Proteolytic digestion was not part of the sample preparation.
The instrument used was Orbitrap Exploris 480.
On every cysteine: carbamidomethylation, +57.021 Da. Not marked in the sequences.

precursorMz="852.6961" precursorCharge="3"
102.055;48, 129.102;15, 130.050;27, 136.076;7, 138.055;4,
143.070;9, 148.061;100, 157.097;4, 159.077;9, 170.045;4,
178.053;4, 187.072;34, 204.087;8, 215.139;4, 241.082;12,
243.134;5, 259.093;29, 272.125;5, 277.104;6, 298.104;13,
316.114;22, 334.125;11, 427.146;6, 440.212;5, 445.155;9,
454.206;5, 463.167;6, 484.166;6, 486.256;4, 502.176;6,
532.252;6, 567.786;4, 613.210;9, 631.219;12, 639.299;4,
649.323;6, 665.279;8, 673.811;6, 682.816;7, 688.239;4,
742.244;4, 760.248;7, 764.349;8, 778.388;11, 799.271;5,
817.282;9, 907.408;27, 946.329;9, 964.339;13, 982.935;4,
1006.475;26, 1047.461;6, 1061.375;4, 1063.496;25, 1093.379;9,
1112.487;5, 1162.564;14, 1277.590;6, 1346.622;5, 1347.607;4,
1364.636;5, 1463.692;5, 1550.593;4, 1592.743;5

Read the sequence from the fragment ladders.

A neutral mass of 2555.066 Da follows from the precursor at m/z 852.6961 with charge 3+.

The y ladder begins at 19.018 (water plus a proton) and is read from the C-terminus:
y1 148.061: +129.043 = E
y2 277.104: +129.043 = E
y3 334.125: +57.021 = G
y4 463.167: +129.042 = E
y 964.339: +501.172 = an open gap
y 1093.379: +129.040 = E
y 1550.593: +457.214 = an open gap
The whole peptide (MH+) lies 1005.48 above the last y ion, matching an open gap

b series (read from the N-terminus; start 1.007, a proton):
b2 243.134: +242.127 = tentatively E + L/I, or K + N, order unknown
b4 486.256: +243.122 = tentatively D + K, or R + S, order unknown
b5 649.323: +163.067 = Y
b7 907.408: +258.085 = a mass that would fit E + E
b8 1006.475: +99.067 = V
b9 1063.496: +57.021 = G
b10 1162.564: +99.068 = V
b11 1277.590: +115.026 = D
b12 1364.636: +87.046 = S
b13 1463.692: +99.056 = V
b14 1592.743: +129.051 = E

Combined: [242.127 Da][243.122 Da]Y[258.085 Da]VGVDSVE[501.172 Da]EGEE. These steps give only the mass of each gap.

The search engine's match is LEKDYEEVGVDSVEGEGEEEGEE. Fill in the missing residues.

LE accounts for the 242.127 gap (calc. 242.127).
KD accounts for the 243.122 gap (calc. 243.122).
EE accounts for the 258.085 gap (calc. 258.085).
GEGEE accounts for the 501.172 gap (calc. 501.171).
Peptide mass: 2555.056 Da (calculated).

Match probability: 99%
Fragment assignments: {"y1": 148.061, "y2": 277.104, "y3": 334.125, "y4": 463.167, "y9": 964.339, "y10": 1093.379, "y15": 1550.593, "b2": 243.134, "b4": 486.256, "b5": 649.323, "b7": 907.408, "b7++": 454.206, "b8": 1006.475, "b9": 1063.496, "b9++": 532.252, "b10": 1162.564, "b11": 1277.590, "b11++": 639.299, "b12": 1364.636, "b12++": 682.816, "b13": 1463.692, "b14": 1592.743, "b18++": 982.935, "b19++": 1047.461, "y1-H2O": 130.050, "y2-H2O": 259.093, "y3-H2O": 316.114, "y4-H2O": 445.155, "y9-H2O": 946.329, "b12-H2O": 1346.622, "b12-NH3": 1347.607, "b12-H2O++": 673.811, "a2": 215.139, "VG-CO internal": 129.102, "VG internal": 157.097, "EG-CO internal": 159.077, "EG internal": 187.072, "GVD internal": 272.125, "imm(E)": 102.055, "imm(Y)": 136.076}